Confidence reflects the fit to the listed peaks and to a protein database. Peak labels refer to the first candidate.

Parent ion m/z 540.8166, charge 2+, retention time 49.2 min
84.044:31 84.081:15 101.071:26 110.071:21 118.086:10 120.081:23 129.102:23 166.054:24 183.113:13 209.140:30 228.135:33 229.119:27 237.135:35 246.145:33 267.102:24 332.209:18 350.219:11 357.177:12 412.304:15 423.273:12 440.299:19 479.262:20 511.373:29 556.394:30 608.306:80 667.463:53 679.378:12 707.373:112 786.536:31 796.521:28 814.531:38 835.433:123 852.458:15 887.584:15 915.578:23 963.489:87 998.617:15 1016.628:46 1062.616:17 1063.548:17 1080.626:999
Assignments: y1 +M(+15.99) (166.054); y2 +T (267.102); b4 (440.299); b6 +VK (667.463); b7 +F (814.531); b8 +T (915.578); b4-NH3 (423.273); b7-H2O (796.521); a4 (412.304); a7 (786.536); a8 (887.584); p (1080.626); imm. K-NH3 (84.081); imm. F (120.081)
Candidate peptides:
  RLAVVKFTM(+15.99) (prob. 90%)
Modified residues: oxidation on M9
Calculated mass: 1079.6161 Da
Precursor mass error: +2.3 ppm
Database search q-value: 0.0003
Organism: Homo sapiens
Order not shown by the fragments: R1-V4, V5-K6
Probably co-isolated: HVLEEVQQV (2+, m/z 540.79): y1 (118.086); b2 (237.135); y2 (246.145); b3 (350.219); b4 (479.262); b5 (608.306); b6 (707.373); b7 (835.433); b8 (963.489)

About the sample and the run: Sample source (organism): Homo sapiens. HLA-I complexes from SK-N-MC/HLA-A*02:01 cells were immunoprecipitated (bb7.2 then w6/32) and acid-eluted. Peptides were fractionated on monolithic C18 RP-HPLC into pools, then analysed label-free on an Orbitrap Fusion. Experimental condition: run type: fraction series; strain: SK-N-MC expressing HLA-A*02:01; material: cells; health: Ewing sarcoma; treatment: untreated; extract: HLA class I peptides (bb7.2 immunoprecipitation); fraction: 5. Note that the peptides were measured with no protease digestion. The instrument was Orbitrap Fusion.